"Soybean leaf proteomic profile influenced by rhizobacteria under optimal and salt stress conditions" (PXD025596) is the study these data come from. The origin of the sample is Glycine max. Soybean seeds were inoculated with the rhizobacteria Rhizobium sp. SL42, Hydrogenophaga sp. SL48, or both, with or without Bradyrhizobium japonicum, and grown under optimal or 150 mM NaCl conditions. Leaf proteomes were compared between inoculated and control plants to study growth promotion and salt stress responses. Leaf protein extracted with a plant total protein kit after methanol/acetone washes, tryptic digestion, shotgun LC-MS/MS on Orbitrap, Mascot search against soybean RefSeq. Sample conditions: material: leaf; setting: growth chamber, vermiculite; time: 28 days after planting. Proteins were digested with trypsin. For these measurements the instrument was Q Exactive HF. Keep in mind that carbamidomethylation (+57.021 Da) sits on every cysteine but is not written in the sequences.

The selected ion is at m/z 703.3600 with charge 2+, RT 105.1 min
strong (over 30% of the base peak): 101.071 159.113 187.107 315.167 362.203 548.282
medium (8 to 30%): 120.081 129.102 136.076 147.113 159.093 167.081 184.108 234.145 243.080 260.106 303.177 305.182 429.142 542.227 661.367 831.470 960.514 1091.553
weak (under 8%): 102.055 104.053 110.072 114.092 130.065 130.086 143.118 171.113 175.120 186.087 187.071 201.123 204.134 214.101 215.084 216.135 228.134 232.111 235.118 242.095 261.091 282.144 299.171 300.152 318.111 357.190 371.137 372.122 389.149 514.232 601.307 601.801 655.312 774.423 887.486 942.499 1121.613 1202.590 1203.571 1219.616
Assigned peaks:
147.113: y1
234.145: y2
305.182: y3
362.203: y4
548.282: y5
661.367: y6
831.470: y8
960.514: y9
1091.553: y10
1219.616: y11
187.107: b2
315.167: b3
129.102: y1-H2O
130.086: y1-NH3
216.135: y2-H2O
942.499: y9-H2O
1202.590: y11-NH3
601.307: y11-H2O 2+
601.801: y11-NH3 2+
159.113: a2
143.118: int(GL-CO)
171.113: int(GL)
187.071: int(EG)
228.134: int(VQ)
232.111: int(QM-CO)
243.080: int(ME-H2O)
260.106: int(QM)
261.091: int(ME)
318.111: int(MEG)
357.190: int(LWG)
371.137: int(QME-H2O)
389.149: int(QME)
101.071: imm. Q
102.055: imm. E
104.053: imm. M
159.093: imm. W
Peptide matches:
#1 SVQMEGLLWGASK (99%)
Theoretical neutral mass: 1404.7071 Da
Precursor error: -1.2 ppm
Bond coverage: 10 of 12
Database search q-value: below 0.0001
Precursor neutral mass: 1404.705 Da
Order taken from the database: S1-V2, G6-L7